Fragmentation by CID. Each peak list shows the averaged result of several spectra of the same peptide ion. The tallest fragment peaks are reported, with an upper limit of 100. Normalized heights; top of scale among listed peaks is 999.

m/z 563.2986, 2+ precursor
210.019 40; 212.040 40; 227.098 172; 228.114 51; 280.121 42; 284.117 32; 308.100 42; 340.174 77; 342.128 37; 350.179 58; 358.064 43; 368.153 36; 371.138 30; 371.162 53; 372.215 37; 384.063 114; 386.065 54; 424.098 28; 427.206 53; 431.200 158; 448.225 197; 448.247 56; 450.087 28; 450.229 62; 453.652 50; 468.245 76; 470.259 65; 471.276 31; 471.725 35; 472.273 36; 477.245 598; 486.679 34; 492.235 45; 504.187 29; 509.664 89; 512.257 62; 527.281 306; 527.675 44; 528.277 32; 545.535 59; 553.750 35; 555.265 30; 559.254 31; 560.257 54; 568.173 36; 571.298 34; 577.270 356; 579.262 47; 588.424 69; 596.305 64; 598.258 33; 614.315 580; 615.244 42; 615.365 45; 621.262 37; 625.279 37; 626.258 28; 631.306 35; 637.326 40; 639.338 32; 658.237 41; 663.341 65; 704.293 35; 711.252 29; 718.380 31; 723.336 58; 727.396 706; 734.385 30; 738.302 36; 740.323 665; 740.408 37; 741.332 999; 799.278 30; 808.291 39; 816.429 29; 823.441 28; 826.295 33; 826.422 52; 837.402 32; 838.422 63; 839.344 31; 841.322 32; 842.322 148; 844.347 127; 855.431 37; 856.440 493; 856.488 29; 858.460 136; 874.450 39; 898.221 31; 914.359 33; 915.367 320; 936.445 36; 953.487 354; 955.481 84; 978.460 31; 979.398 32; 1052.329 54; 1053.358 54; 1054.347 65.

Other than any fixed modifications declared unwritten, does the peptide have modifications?
No, there is none to report.

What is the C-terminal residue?
Arginine (R)

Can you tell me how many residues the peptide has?
The peptide is 11 residues long.

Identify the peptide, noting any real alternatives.
TAPELSGPTPR (confidence 0.99)

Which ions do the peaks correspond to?
y4 470.259, y5 527.281, y6 614.315, y7 727.396, y8 856.440, y9 953.487, y9(2+) 477.245, b5 512.257, y6-18 596.305, y8-18 838.422, y9-17 936.445, y9-18(2+) 468.245, internal PEL 340.174, internal PELS 427.206, y5 iso1 528.277

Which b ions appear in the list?
b5.